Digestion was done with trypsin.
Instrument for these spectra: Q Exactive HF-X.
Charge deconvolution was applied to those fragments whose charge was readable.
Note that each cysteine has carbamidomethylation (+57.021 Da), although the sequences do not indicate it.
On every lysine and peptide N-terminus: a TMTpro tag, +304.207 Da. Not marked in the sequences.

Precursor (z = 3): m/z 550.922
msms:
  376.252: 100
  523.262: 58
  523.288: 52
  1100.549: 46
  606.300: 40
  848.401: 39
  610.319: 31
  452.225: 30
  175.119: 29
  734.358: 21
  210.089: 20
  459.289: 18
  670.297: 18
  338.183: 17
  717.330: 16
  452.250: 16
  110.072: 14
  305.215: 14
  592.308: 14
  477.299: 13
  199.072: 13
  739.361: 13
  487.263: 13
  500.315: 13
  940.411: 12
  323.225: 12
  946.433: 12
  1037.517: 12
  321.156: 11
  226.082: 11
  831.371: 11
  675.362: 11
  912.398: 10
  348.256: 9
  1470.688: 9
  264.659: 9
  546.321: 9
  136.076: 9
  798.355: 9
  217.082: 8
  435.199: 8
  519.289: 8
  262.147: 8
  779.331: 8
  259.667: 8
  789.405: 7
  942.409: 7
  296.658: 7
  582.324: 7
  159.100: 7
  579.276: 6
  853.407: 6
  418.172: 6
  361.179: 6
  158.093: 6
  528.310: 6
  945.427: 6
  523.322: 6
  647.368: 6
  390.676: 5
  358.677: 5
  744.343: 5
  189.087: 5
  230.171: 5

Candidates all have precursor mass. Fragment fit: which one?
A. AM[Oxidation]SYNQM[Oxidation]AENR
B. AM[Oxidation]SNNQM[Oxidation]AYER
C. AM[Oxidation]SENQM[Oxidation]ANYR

Chosen: C (AM[Oxidation]SENQM[Oxidation]ANYR).

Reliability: secure, 99%
Ion assignments: imm Y = 136.076; y1-NH3+ = 158.093; y1+ = 175.119; int SE-CO = 189.087; int SE-H2O = 199.072; int SE = 217.082; intact tag = 305.215; y2-NH3+ = 321.156; y2+ = 338.183; a1+ = 348.256; b1+ = 376.252; y3-NH3+ = 435.199; y3+ = 452.225; b2-CH4SO+ = 459.289; y4+ = 523.262; b2+ = 523.288; b3-CH4SO+ = 546.321; a3+ = 582.324; b3-H2O+ = 592.308; y5-CH4SO+ = 606.300; b3+ = 610.319; y5+ = 670.297; b4-CH4SO+ = 675.362; y6-CH4SO+ = 734.358; b4+ = 739.361; b5-CH4SO+ = 789.405; y6+ = 798.355; y7-CH4SO+ = 848.401; b5+ = 853.407; y7+ = 912.398